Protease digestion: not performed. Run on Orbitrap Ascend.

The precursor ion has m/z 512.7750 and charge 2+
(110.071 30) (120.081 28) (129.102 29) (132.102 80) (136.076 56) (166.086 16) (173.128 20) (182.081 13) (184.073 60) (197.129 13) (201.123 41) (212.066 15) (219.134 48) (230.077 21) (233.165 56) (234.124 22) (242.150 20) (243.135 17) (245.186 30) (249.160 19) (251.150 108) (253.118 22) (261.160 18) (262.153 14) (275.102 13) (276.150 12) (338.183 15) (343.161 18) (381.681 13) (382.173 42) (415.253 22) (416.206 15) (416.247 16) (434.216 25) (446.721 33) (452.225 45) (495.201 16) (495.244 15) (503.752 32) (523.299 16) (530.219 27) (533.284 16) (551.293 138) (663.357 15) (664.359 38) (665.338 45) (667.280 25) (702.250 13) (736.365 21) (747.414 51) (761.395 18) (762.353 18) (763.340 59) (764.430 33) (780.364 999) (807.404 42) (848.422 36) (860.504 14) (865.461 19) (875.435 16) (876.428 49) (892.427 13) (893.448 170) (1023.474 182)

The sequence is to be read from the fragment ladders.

Precursor m/z 512.7750, charge 2+, neutral mass 1023.535 Da.

b ladder, starting at 1.007 for a proton, read from the N-terminus:
b2 251.150: +250.143 = a gap consistent with H + L/I
b3 338.183: +87.033 = S
b4 452.225: +114.042 = N
b5 551.293: +99.068 = V
b6 665.338: +114.045 = N
b7 780.364: +115.026 = D
b8 893.448: +113.084 = L/I
Going from the last b ion to the whole peptide (MH+ minus water): 113.08 = L/I

Reading, N- to C-terminus: [gap 250.143]SNVNDLL (unresolved stretches are given as masses). Any L could be I.

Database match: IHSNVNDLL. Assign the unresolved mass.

250.143 = IH (calculated 250.143)
The peptide's calculated mass is 1023.535 Da.

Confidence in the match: 99%
Matched peaks:
780.364,b7
893.448,b8
551.293,b5
251.150,b2
132.102,y1
763.340,b7-NH3
876.428,b8-NH3
452.225,b4
665.338,b6
382.173,b7-NH3^2
245.186,y2
110.071,Imm-H
434.216,b4-H2O
230.077,internal ND
762.353,b7-H2O
343.161,internal NDL
533.284,b5-H2O
875.435,b8-H2O
523.299,a5
338.183,b3
381.681,b7-H2O^2
276.150,b5^2